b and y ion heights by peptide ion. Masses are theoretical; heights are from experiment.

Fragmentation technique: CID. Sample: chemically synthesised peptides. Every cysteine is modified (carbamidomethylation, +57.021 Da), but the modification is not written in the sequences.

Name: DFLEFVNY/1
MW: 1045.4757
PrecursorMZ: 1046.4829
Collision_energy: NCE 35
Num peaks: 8
376.187 40 b3
505.229 90 b4
542.261 60 y4
652.298 350 b5
671.304 40 y5
751.366 999 b6
784.388 50 y6
865.409 280 b7

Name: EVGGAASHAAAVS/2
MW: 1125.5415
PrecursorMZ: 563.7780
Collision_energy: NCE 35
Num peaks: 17
205.118 20 y2
276.155 20 y3
414.198 20 b5
418.230 10 y5
426.204 20 b10^2
449.723 10 y11^2
461.723 320 b11^2
485.235 10 b6
499.257 20 y12^2
511.257 999 b12^2
555.289 60 y6
642.321 20 y7
713.358 40 y8
780.363 10 b9
851.401 80 b10
898.438 30 y11
922.438 250 b11

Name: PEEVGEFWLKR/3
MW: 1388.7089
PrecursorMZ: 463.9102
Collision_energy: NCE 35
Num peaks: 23
175.119 110 y1
208.653 30 y3^2
227.103 220 b2
301.692 160 y4^2
303.214 160 y2
356.145 170 b3
375.227 949 y5^2
416.298 490 y3
439.748 60 y6^2
455.214 220 b4
468.259 90 y7^2
512.235 30 b5
517.793 509 y8^2
582.314 729 y9^2
602.377 400 y4
641.278 290 b6
646.835 999 y10^2
749.446 130 y5
788.346 110 b7
878.488 10 y6
935.510 70 y7
974.425 20 b8
1034.578 10 y8

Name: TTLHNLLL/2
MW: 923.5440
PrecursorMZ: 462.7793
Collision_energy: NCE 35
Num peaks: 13
132.102 50 y1
203.103 30 b2
227.126 20 b4^2
245.186 140 y2
340.690 80 b6^2
358.270 60 y3
361.732 20 y6^2
397.232 899 b7^2
453.246 60 b4
567.289 40 b5
680.373 370 b6
722.456 60 y6
793.457 999 b7

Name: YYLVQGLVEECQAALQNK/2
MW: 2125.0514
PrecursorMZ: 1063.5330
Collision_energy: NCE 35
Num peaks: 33
327.134 80 b2
389.214 130 y3
440.218 140 b3
502.298 310 y4
539.286 100 b4
573.336 250 y5
644.373 160 y6
645.311 60 y11^2
667.345 100 b5
724.366 40 b6
730.364 10 y13^2
772.431 110 y7
794.393 100 y14^2
837.451 190 b7
843.928 140 y15^2
900.470 100 y16^2
932.462 350 y8
936.519 300 b8
982.001 20 y17^2
1190.547 999 y10
1194.604 140 b10
1289.615 549 y11
1354.635 50 b11
1402.699 130 y12
1459.721 599 y13
1482.693 90 b12
1553.730 150 b13
1587.780 270 y14
1624.768 210 b14
1686.848 50 y15
1737.852 170 b15
1865.910 110 b16
1979.953 20 b17

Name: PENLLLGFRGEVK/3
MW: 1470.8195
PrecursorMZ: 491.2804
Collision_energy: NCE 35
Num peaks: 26
147.113 50 y1
227.103 220 b2
246.181 549 y2
341.146 170 b3
368.211 10 y6^2
396.722 90 y7^2
432.245 20 y4
453.264 110 y8^2
454.230 150 b4
509.806 180 y9^2
520.798 60 b9^2
549.309 50 b10^2
566.348 150 y10^2
567.314 140 b5
588.346 10 y5
613.830 999 b11^2
623.369 819 y11^2
663.364 130 b12^2
680.398 90 b6
687.891 749 y12^2
735.415 20 y6
737.419 10 b7
792.436 90 y7
905.520 60 y8
1018.604 20 y9
1226.653 10 b11

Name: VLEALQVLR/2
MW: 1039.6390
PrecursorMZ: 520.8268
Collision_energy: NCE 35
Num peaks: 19
175.119 230 y1
213.160 360 b2
288.203 180 y2
314.711 50 y5^2
342.202 120 b3
350.229 20 y6^2
387.271 190 y3
413.239 190 b4
414.751 90 y7^2
471.293 120 y8^2
515.330 320 y4
526.324 20 b5
628.414 320 y5
654.382 100 b6
699.451 380 y6
753.451 130 b7
828.494 999 y7
866.535 470 b8
941.578 20 y8

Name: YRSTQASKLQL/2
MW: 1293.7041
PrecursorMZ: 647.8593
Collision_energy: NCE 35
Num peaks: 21
260.160 100 y2
320.172 60 b2
373.245 100 y3
407.204 30 b3
444.761 20 y8^2
461.741 60 b8^2
501.340 150 y4
508.251 230 b4
518.283 430 b9^2
566.328 40 y10^2
582.312 999 b10^2
588.372 160 y5
636.310 190 b5
659.409 50 y6
707.347 480 b6
787.467 20 y7
794.379 400 b7
888.515 20 y8
922.474 909 b8
975.547 80 y9
1035.558 889 b9

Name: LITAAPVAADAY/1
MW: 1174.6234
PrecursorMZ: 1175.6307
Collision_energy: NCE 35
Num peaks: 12
470.297 50 b5
510.219 30 y5
567.350 40 b6
666.419 160 b7
706.341 999 y7
737.456 180 b8
777.378 260 y8
808.493 200 b9
848.415 70 y9
923.520 380 b10
949.463 190 y10
994.557 869 b11

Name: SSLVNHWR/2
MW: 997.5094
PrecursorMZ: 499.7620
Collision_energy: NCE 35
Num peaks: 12
175.119 190 y1
288.155 220 b3
306.654 50 y4^2
356.188 200 y5^2
361.198 470 y2
387.224 90 b4
412.706 829 b7^2
456.246 150 y7^2
612.300 999 y4
638.326 230 b6
711.369 569 y5
824.405 240 b7